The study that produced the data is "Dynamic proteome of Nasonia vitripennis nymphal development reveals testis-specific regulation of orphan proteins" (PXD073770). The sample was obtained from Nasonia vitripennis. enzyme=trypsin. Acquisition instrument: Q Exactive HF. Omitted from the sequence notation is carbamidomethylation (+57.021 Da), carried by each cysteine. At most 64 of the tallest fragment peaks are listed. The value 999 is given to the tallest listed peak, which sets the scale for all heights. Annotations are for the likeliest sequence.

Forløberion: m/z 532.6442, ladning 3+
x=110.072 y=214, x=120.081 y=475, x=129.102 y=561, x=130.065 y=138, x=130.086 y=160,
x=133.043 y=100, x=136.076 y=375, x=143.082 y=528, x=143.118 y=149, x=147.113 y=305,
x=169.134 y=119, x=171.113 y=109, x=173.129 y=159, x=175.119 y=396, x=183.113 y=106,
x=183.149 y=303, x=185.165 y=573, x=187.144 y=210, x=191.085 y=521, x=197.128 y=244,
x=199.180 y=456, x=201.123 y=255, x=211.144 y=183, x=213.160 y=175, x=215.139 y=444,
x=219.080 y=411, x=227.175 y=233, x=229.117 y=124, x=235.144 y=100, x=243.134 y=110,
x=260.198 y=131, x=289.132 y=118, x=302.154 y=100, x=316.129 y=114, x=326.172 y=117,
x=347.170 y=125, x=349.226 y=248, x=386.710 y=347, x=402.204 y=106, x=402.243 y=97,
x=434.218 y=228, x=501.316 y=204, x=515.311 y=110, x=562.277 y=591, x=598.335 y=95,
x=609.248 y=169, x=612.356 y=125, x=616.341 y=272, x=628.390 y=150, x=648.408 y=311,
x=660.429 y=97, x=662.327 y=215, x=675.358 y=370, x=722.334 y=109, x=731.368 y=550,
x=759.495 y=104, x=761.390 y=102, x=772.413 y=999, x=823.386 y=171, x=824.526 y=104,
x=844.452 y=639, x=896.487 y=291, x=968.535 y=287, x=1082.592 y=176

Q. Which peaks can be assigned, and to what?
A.
  175.12 y1
  434.22 y3
  562.28 y4
  675.36 y5
  772.41 y6
  386.71 y6++
  968.54 y8
  227.18 b2
  628.39 b5
  199.18 a2
  133.04 immonium C(cam)

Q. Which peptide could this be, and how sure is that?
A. {"ILCKLPVPLQVCR": "confident, 99%"}